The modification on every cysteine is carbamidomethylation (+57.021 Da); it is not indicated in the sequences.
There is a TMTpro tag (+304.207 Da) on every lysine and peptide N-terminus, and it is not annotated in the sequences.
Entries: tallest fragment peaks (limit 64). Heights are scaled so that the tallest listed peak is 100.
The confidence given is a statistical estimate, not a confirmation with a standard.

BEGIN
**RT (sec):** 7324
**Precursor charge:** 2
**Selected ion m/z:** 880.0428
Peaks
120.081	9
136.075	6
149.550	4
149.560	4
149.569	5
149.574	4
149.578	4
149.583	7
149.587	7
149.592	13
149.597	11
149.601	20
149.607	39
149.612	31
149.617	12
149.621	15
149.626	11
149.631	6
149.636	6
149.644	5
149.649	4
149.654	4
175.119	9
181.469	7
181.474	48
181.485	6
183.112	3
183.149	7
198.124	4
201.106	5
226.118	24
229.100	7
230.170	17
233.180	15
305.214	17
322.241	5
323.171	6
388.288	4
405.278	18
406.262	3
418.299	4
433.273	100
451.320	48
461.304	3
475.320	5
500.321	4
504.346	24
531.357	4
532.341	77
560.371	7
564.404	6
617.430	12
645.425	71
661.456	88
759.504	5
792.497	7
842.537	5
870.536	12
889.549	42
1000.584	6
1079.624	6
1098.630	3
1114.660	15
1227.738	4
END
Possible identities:
  QVLPQPMPIK 99%
Modifications: only the fixed ones
Matched intensity: 61%
Cleavages seen: 8 of 9
Observed mass: 1758.071 Da
Ion assignments: y1 451.320, y2 564.404, y3 661.456, y4 792.497, y5 889.549, y7 1114.660, y8 1227.738, b1 433.273, b2 532.341, b3 645.425, b5 870.536, b7 1098.630, y6-NH3 1000.584, a1 405.278, a2 504.346, a3 617.430, a5 842.537, PQ-CO internal 198.124, PM-CO internal 201.106, PQ internal 226.118, PM internal 229.100, PQP internal 323.171, whole tag 305.214

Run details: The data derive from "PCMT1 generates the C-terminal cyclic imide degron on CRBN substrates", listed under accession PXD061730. The study covers Homo sapiens and Mus musculus. Recorded for this sample: run type: fraction series; material: hippocampus; tmt channels: wild type and Crbn knockout mice (4 each); fraction: 4. Peptides were generated by digestion with trypsin. Fragmentation: HCD; instrument: Orbitrap Eclipse.